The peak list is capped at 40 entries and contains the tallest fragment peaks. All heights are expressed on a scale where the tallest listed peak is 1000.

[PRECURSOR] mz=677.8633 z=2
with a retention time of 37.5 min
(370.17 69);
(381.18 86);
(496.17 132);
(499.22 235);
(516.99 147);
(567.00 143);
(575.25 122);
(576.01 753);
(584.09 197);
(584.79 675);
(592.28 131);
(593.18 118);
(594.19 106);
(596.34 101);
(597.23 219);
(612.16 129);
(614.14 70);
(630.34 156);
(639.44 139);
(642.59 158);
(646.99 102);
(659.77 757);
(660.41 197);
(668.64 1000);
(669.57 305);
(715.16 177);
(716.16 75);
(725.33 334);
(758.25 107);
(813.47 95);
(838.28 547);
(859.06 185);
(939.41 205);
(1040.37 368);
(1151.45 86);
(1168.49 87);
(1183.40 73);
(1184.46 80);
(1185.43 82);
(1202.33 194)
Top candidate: SVQTTLQTDEVK[+6.0201]
ID confidence: 0.99
Calculated mass: 1353.7083 Da
Precursor error: +2.8 ppm
Bonds covered: 9 of 11
Neutral mass: 1353.712 Da
Fragment annotation:
(370.17 69) n/a;
(381.18 86) y3;
(496.17 132) y4;
(499.22 235) b5-H2O;
(516.99 147) b5;
(567.00 143) n/a;
(575.25 122) n/a;
(576.01 753) n/a;
(584.09 197) n/a;
(584.79 675) y10(2+);
(592.28 131) n/a;
(593.18 118) n/a;
(594.19 106) n/a;
(596.34 101) n/a;
(597.23 219) y5;
(612.16 129) b6-H2O;
(614.14 70) n/a;
(630.34 156) b6;
(639.44 139) n/a;
(642.59 158) n/a;
(646.99 102) n/a;
(659.77 757) n/a;
(660.41 197) n/a;
(668.64 1000) prec-H2O(2+);
(669.57 305) n/a;
(715.16 177) n/a;
(716.16 75) n/a;
(725.33 334) y6;
(758.25 107) b7;
(813.47 95) n/a;
(838.28 547) y7;
(859.06 185) n/a;
(939.41 205) y8;
(1040.37 368) y9;
(1151.45 86) y10-NH3;
(1168.49 87) y10;
(1183.40 73) n/a;
(1184.46 80) b11-H2O;
(1185.43 82) b11-NH3;
(1202.33 194) b11

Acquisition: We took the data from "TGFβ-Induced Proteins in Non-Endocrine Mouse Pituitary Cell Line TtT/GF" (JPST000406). The analysed material came from Mus musculus. The proteins underwent trypsin digestion. These spectra were measured on LTQ Orbitrap. MS2 resolution: low (0.5 m/z tolerance).